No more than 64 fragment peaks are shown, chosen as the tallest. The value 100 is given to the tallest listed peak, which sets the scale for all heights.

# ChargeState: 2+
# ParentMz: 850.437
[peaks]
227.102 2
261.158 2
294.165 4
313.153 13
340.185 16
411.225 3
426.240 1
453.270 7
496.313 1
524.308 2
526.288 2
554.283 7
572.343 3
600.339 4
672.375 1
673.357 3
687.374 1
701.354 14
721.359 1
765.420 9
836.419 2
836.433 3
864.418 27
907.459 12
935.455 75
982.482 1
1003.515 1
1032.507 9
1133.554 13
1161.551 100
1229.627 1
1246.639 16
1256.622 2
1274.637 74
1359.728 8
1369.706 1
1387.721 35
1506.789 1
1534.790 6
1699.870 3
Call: not identified
Measured neutral mass: 1698.859 Da

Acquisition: Sampled organism(s): Homo sapiens. Enzyme used for proteolysis: trypsin. Instrument used: timsTOF Pro. Charge deconvolution was applied to those fragments whose charge was readable.